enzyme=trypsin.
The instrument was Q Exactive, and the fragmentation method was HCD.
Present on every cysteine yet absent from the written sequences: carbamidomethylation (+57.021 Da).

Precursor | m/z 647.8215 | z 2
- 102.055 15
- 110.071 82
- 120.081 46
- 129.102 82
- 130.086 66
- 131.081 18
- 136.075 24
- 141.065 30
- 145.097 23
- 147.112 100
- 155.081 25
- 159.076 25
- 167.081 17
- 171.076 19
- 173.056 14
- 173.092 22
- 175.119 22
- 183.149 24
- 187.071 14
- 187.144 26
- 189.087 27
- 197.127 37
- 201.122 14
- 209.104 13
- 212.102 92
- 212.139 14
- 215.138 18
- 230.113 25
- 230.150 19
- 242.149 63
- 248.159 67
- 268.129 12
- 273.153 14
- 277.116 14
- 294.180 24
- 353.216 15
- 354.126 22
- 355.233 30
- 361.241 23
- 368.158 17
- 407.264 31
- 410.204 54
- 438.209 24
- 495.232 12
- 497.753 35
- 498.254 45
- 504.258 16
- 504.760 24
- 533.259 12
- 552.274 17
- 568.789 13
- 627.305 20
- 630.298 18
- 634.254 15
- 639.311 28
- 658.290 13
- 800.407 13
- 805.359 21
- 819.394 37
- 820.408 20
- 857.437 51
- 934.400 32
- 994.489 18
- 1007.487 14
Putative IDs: {"GTAAHGYFELTK": "99%"}
Molecular formula: C59H87N15O18; Theoretical neutral mass: 1293.6354 Da; Precursor error: -5.3 ppm; Bonds covered: 10 of 11; Neutral mass: 1293.628 Da
Annotation: 102.055 is imm. E, 110.071 is imm. H, 120.081 is imm. F, 129.102 is y1-H2O, 130.086 is y1-NH3, 131.081 is a2, 136.075 is imm. Y, 141.065 is b2-H2O, 145.097 is internal-TA-CO, 147.112 is y1, 155.081 is internal-TA-H2O, 159.076 is b2, 173.092 is internal-TA, 187.144 is internal-LT-CO, 197.127 is internal-LT-H2O, 209.104 is internal-AH, 212.102 is b3-H2O, 215.138 is internal-LT, 230.113 is b3, 230.150 is y2-H2O, 248.159 is y2, 277.116 is internal-FE, 361.241 is y3, 368.158 is internal-GYF, 438.209 is b5, 495.232 is b6, 497.753 is y8^2, 568.789 is y10^2, 630.298 is a7, 639.311 is precursor-NH3^2, 658.290 is b7, 800.407 is y6, 805.359 is b8, 857.437 is y7, 934.400 is b9, 994.489 is y8